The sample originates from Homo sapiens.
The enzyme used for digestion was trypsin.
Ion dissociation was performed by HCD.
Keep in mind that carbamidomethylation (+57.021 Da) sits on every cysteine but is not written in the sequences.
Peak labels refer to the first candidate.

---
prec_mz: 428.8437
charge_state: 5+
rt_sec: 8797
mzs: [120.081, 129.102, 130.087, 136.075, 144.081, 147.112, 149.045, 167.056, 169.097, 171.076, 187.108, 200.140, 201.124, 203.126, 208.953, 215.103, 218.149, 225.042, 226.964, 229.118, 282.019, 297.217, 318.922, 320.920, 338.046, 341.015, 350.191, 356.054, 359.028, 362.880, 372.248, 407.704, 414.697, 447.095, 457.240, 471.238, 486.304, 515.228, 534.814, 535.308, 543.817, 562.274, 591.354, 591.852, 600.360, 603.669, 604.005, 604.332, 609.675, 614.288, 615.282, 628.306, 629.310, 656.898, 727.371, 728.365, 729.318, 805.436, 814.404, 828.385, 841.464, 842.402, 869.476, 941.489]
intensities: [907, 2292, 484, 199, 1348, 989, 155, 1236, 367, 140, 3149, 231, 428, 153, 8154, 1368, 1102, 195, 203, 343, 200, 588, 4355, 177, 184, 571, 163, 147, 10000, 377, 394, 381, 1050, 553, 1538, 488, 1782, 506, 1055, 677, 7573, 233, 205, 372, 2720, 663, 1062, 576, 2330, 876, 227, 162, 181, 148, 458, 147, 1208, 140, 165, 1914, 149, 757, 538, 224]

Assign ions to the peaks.
129.102 y1-18 | 130.087 y1-17 | 147.112 y1 | 187.108 a2 | 200.140 y2-18 | 201.124 y2-17 | 215.103 b2 | 218.149 y2 | 362.880 y9^3 | 372.248 y6^2 | 414.697 b7^2 | 471.238 b8^2 | 486.304 y8^2 | 534.814 y9-18^2 | 535.308 y9-17^2 | 543.817 y9^2 | 591.354 y10-18^2 | 591.852 y10-17^2 | 600.360 y10^2 | 609.675 y15^3 | 656.898 y11^2 | 828.385 b7

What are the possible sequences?
VDVERDNLLDDLQRLKAK
Probability: 99%
Other contenders: none found

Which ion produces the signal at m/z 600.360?
The peak at m/z 600.360 belongs to y10^2, i.e. the last 10 residues (LDDLQRLKAK), charge 2+.

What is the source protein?
Desmin (DES, P17661), residues 176 to 193.

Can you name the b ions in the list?
b2, b7 and b8.